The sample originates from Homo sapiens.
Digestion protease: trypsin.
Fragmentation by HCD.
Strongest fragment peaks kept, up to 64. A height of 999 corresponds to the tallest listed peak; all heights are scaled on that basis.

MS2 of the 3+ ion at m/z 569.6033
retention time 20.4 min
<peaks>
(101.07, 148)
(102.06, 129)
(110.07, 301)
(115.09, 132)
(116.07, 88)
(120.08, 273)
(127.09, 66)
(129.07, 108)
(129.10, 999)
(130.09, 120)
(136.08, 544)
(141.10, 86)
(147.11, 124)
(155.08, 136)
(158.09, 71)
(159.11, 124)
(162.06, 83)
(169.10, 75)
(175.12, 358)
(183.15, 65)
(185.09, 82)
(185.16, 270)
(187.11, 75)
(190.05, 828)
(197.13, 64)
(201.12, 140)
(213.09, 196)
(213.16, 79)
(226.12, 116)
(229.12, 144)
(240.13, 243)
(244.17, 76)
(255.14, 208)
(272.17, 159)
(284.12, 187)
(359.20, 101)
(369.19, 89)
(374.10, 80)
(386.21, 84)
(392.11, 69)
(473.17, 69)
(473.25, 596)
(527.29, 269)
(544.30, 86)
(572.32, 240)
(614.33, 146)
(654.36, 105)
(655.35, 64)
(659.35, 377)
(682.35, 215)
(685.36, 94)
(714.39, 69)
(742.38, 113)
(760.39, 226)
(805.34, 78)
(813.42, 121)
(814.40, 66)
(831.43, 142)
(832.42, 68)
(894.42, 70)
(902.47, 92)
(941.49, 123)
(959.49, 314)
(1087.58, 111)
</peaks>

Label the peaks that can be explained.
101.07: int(GA-CO) | 102.06: Imm-E | 129.07: int(GA) | 158.09: y1-NH3 | 159.11: int(SV-CO) | 162.06: a1 | 169.10: int(SV-H2O) | 175.12: y1 | 187.11: int(SV) | 190.05: b1 | 201.12: int(VE-CO) | 229.12: int(VE) | 255.14: y2-NH3 | 272.17: y2 | 369.19: y3-NH3 | 374.10: b3-H2O | 386.21: y3 | 392.11: b3 | 473.17: b4-H2O | 473.25: y4 | 544.30: y11²⁺ | 572.32: y5 | 659.35: y6 | 742.38: y7-H2O | 760.39: y7 | 805.34: b7 | 813.42: y8-H2O | 814.40: y8-NH3 | 831.43: y8 | 902.47: y9 | 941.49: y10-H2O | 959.49: y10 | 1087.58: y11

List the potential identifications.
[Acetyl]-M[Oxidation]DSVEKGAATSVSNPR (99%)

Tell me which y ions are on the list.
y1, y2, y3, y4, y5, y6, y7, y8, y9, y10 and y11.